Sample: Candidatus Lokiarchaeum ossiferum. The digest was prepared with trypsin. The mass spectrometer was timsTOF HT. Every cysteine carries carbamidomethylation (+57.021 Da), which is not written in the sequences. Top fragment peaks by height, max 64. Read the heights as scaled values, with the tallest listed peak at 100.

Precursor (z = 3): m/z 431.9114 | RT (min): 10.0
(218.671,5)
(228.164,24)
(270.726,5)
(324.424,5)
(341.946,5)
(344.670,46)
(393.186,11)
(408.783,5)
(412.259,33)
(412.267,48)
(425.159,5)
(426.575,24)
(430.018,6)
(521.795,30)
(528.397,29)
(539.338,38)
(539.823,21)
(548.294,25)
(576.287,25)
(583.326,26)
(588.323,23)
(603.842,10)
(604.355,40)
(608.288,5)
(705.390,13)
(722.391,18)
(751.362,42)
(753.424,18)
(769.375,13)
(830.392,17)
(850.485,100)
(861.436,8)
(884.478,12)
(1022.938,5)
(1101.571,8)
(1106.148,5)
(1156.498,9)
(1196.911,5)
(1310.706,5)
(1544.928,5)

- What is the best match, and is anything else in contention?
  SEVKPNNIHKK
Reliability: 0.98

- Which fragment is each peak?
  412.27 y3, 539.34 y9(2+), 576.29 int(PNNIH), 603.84 y10(2+), 751.36 b7-H2O, 753.42 y6, 769.38 b7, 850.49 y7

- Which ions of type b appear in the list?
  b7.

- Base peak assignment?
  m/z 850.485 is labelled y7, which refers to the last 7 residues (PNNIHKK), charge 1+.